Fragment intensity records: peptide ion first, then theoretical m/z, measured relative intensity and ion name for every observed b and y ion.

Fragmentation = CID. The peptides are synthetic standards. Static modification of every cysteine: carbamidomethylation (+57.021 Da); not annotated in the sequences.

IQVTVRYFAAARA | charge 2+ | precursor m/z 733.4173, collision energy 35
688.893 ... 1000 "b12++";
769.399 ... 510 "y7+";
1007.567 ... 400 "b8+";
1149.641 ... 250 "b10+";
606.336 ... 220 "y6+";
1220.679 ... 220 "b11+";
242.150 ... 210 "b2+";
1078.604 ... 200 "b9+";
612.846 ... 180 "y11++";
676.875 ... 160 "y12++";
459.267 ... 110 "y5+";
512.788 ... 110 "y9++";
860.499 ... 100 "b7+";
388.230 ... 80 "y4+";
341.218 ... 70 "b3+";
442.266 ... 70 "b4+";
563.312 ... 70 "y10++";
504.287 ... 50 "b8++";
539.806 ... 50 "b9++";
925.500 ... 50 "y8+";
575.324 ... 40 "b10++";
610.843 ... 40 "b11++";
317.193 ... 30 "y3+";
541.334 ... 30 "b5+";
246.156 ... 20 "y2+";
385.203 ... 20 "y7++";
463.254 ... 20 "y8++";
1024.569 ... 20 "y9+";
1125.616 ... 20 "y10+";
1224.685 ... 20 "y11+";
430.753 ... 10 "b7++"

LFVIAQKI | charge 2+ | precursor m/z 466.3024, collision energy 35
671.445 ... 1000 "y6+";
261.160 ... 670 "b2+";
672.408 ... 500 "b6+";
572.377 ... 490 "y5+";
400.755 ... 430 "b7++";
360.228 ... 390 "b3+";
459.293 ... 340 "y4+";
388.255 ... 180 "y3+";
800.503 ... 160 "b7+";
409.760 ... 120 "y7++";
260.197 ... 110 "y2+";
544.349 ... 80 "b5+";
473.312 ... 60 "b4+";
818.513 ... 60 "y7+"

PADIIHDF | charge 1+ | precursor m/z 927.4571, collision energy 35
762.378 ... 1000 "b7+";
647.351 ... 680 "b6+";
418.172 ... 440 "y3+";
531.256 ... 200 "y4+";
510.292 ... 150 "b5+";
397.208 ... 140 "b4+";
644.340 ... 140 "y5+";
759.367 ... 100 "y6+";
284.124 ... 60 "b3+";
830.404 ... 30 "y7+"

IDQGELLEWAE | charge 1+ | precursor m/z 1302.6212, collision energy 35
1155.568 ... 1000 "b10+";
1084.531 ... 930 "b9+";
898.452 ... 460 "b8+";
769.409 ... 140 "b7+";
656.325 ... 70 "b6+";
1074.510 ... 50 "y9+";
543.241 ... 30 "b5+";
760.388 ... 30 "y6+";
946.452 ... 30 "y8+";
647.304 ... 20 "y5+"

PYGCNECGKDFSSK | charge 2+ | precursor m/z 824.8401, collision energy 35
694.782 ... 1000 "y12++";
776.314 ... 880 "y13++";
468.245 ... 720 "y4+";
1181.435 ... 640 "b10+";
928.419 ... 480 "y8+";
1388.557 ... 420 "y12+";
583.272 ... 410 "y5+";
768.389 ... 390 "y7+";
1066.408 ... 340 "b9+";
1171.505 ... 260 "y10+";
1328.503 ... 260 "b11+";
721.261 ... 240 "b6+";
1057.462 ... 190 "y9+";
321.177 ... 170 "y3+";
1415.536 ... 150 "b12+";
751.787 ... 130 "b13++";
478.175 ... 120 "b4+";
666.271 ... 120 "y11++";
881.292 ... 110 "b7+";
711.367 ... 90 "y6+";
1331.536 ... 90 "y11+";
318.145 ... 70 "b3+";
592.218 ... 70 "b5+";
1502.568 ... 60 "b13+";
261.123 ... 50 "b2+";
586.256 ... 50 "y10++";
591.221 ... 50 "b10++";
938.313 ... 50 "b8+";
234.145 ... 30 "y2+";
664.755 ... 30 "b11++";
708.271 ... 30 "b12++";
1551.620 ... 30 "y13+";
529.235 ... 20 "y9++"

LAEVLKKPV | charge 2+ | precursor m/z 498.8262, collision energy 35
471.329 ... 1000 "y4+";
782.513 ... 330 "b7+";
215.139 ... 320 "y2+";
406.766 ... 310 "y7++";
440.287 ... 240 "b8++";
584.413 ... 240 "y5+";
683.481 ... 190 "y6+";
314.171 ... 180 "b3+";
343.234 ... 180 "y3+";
185.128 ... 170 "b2+";
413.239 ... 170 "b4+";
812.524 ... 170 "y7+";
391.760 ... 150 "b7++";
342.244 ... 120 "y6++";
526.324 ... 100 "b5+";
654.419 ... 50 "b6+";
236.168 ... 30 "y4++";
292.710 ... 20 "y5++";
442.284 ... 20 "y8++";
879.566 ... 20 "b8+"

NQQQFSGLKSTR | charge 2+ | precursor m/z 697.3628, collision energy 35
895.500 ... 1000 "y8+";
748.431 ... 889 "y7+";
1023.558 ... 685 "y9+";
363.199 ... 611 "y3+";
1151.617 ... 574 "y10+";
661.399 ... 481 "y6+";
491.294 ... 444 "y4+";
576.312 ... 352 "y10++";
640.341 ... 222 "y11++";
646.294 ... 222 "b5+";
243.109 ... 185 "b2+";
371.167 ... 185 "b3+";
499.226 ... 167 "b4+";
903.432 ... 167 "b8+";
604.378 ... 111 "y5+";
276.167 ... 93 "y2+";
1118.559 ... 74 "b10+";
733.326 ... 56 "b6+";
1219.607 ... 56 "b11+";
448.253 ... 37 "y8++";
559.783 ... 37 "b10++";
790.348 ... 37 "b7+";
1031.527 ... 37 "b9+";
512.283 ... 19 "y9++";
610.307 ... 19 "b11++"

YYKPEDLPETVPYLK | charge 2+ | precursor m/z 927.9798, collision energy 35
1400.731 ... 1000 "y12+";
520.313 ... 320 "y4+";
946.524 ... 270 "y8+";
764.917 ... 240 "y13++";
1059.609 ... 240 "y9+";
1335.647 ... 230 "b11+";
796.351 ... 170 "b6+";
909.435 ... 140 "b7+";
1174.635 ... 60 "y10+";
455.229 ... 50 "b3+";
720.429 ... 40 "y6+";
327.134 ... 30 "b2+";
681.324 ... 30 "b5+";
1303.678 ... 30 "y11+";
619.381 ... 20 "y5+";
700.869 ... 20 "y12++";
798.385 ... 20 "b13++";
846.448 ... 20 "y14++";
1135.531 ... 20 "b9+";
1236.578 ... 20 "b10+";
1708.847 ... 20 "b14+";
1528.826 ... 10 "y13+"

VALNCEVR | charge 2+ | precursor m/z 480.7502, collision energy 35
395.697 ... 1000 "y6++";
790.388 ... 770 "y6+";
677.304 ... 650 "y5+";
563.261 ... 280 "y4+";
431.216 ... 220 "y7++";
171.113 ... 190 "b2+";
398.240 ... 150 "b4+";
274.187 ... 130 "y2+";
861.425 ... 130 "y7+";
284.197 ... 120 "b3+";
403.230 ... 110 "y3+";
558.270 ... 90 "b5+";
175.119 ... 80 "y1+";
687.313 ... 70 "b6+";
786.381 ... 60 "b7+";
339.155 ... 20 "y5++"